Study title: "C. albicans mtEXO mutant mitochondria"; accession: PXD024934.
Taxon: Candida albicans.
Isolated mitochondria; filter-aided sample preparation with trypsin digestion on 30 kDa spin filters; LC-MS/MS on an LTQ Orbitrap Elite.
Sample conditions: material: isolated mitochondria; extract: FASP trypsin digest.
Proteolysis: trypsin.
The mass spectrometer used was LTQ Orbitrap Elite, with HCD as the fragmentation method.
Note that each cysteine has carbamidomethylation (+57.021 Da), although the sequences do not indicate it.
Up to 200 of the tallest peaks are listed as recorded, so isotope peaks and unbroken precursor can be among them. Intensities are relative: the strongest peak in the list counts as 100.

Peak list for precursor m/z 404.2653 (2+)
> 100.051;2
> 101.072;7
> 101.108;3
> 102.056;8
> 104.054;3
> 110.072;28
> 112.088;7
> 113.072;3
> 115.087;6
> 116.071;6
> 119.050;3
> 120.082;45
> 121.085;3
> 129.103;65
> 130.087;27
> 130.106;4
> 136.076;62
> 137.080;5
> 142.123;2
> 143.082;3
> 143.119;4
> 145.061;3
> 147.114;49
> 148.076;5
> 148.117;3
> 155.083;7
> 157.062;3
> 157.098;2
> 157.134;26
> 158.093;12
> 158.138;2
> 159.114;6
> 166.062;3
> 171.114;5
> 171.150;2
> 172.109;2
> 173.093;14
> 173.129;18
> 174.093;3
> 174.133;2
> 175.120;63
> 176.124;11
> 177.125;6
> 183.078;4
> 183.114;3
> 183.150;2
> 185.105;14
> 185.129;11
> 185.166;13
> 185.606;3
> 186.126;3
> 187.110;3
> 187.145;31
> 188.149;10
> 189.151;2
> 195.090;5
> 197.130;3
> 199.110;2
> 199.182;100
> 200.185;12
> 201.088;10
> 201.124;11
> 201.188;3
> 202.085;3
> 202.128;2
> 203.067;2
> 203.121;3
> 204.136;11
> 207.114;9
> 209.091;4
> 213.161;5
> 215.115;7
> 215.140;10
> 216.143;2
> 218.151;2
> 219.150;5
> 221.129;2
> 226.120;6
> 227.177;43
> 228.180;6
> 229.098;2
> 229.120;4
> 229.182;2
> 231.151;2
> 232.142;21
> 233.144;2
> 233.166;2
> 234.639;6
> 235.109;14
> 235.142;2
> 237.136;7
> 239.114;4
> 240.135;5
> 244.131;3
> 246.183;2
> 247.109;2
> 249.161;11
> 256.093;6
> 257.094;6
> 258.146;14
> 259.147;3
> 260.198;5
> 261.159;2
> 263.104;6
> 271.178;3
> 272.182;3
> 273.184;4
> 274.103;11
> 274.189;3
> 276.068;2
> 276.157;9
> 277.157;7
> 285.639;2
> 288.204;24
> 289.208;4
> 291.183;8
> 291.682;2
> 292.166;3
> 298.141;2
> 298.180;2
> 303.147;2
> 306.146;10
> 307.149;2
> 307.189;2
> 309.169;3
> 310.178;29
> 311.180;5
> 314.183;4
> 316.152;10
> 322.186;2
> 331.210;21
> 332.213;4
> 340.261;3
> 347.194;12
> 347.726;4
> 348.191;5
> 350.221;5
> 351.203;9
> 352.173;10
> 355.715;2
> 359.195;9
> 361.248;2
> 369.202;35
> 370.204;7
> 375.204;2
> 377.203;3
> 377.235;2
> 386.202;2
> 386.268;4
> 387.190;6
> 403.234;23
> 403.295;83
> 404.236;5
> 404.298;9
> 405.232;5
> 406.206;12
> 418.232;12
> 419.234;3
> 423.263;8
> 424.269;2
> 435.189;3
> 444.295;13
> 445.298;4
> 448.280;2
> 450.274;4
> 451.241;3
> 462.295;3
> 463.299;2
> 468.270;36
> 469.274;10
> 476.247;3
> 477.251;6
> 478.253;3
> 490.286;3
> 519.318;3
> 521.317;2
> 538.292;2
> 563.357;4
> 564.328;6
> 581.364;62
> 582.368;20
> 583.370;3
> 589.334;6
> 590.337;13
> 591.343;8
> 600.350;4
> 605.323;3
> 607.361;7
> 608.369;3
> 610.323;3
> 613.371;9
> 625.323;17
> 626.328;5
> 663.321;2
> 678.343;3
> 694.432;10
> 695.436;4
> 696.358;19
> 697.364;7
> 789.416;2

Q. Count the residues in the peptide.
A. Peptide length = 7 residues.

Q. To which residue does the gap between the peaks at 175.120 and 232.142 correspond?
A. Here the gap is 57.022, a match for glycine (G) with its residue mass of 57.021.

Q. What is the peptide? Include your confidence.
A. LLLVHGR 99%

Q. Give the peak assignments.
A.
a2 199.182
y1 175.120
b2 227.177
y4 468.270
y3 369.202
H immonium 110.072
y2 232.142
a2 iso1 200.185
y1-NH3 158.093
y1 iso1 176.124
y4 iso1 469.274
y3-NH3 352.173
y5^2 291.183
y3 iso1 370.204
R-NH3 immonium 112.088
y2-NH3 215.115
b2 iso1 228.180
y4^2 234.639
y5-NH3 564.328
internal LVH 350.221
y6^2 347.726
y4-NH3 451.241
a2 iso2 201.188
b3 340.261
y5^2 iso1 291.682
b2 iso2 229.182
y4^2 iso1 235.142
y2 iso1 233.144
Likely interfering peptide: LASDIYK (2+, m/z 405.23): y1 147.114, b2 185.129, y2 310.178, b4 387.190, y3 423.263, y4 538.292, y5 625.323, y6 696.358